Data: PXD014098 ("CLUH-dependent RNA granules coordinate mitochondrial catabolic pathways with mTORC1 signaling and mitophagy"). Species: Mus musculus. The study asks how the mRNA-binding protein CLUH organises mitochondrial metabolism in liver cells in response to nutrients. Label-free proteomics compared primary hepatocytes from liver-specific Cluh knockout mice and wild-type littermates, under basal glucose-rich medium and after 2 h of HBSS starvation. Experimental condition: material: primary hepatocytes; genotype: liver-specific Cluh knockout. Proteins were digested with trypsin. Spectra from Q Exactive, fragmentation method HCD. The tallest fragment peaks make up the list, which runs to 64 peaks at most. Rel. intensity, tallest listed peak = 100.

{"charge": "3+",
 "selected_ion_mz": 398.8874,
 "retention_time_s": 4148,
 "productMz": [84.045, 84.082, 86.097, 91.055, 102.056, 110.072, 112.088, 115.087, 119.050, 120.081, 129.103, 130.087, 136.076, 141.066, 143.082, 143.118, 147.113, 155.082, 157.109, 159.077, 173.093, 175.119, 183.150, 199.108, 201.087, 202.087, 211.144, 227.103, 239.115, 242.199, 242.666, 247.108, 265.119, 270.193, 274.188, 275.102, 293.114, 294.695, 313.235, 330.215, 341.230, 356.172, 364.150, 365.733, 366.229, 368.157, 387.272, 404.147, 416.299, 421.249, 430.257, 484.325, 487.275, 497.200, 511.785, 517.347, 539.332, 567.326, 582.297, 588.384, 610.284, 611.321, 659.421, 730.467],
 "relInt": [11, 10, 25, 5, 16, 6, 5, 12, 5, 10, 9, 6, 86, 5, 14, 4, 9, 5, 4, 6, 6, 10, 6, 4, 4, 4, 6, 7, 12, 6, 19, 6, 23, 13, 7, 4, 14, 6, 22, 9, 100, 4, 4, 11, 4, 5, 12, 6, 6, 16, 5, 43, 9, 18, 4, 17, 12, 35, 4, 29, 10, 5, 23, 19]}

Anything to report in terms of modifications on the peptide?
Yes, namely deamidation on Q4.

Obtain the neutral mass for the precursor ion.
That works out to 1193.640 Da: (m/z − 1.00728) × 3.

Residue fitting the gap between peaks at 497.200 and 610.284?
Spacing 113.084 -> leucine or isoleucine (L/I), residue mass 113.084.

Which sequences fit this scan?
1. THEQ[Deamidated]LTPLVR - near certain, 99%

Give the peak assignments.
484.325 y4+; 86.097 Imm-L/I; 242.666 y4++; 497.200 b4+; 102.056 Imm-E; 387.272 y3+; 239.115 b2+; 84.045 Imm-E-H2O; 610.284 b5+; 175.119 y1+; 274.188 y2+; 110.072 Imm-H; 368.157 b3+; 112.088 Imm-R-NH3; 157.109 y1-H2O+; 356.172 b6++

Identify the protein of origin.
Apolipoprotein A-II (Apoa2, P09813), residues 68 to 77.

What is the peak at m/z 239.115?
The peak at m/z 239.115 belongs to b2+, i.e. the first 2 residues (TH), charge 1+.

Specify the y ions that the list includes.
y1, y2, y3 and y4.

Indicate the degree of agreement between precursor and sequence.
The calculated m/z comes out at 398.8874, for an error of -0.1 ppm.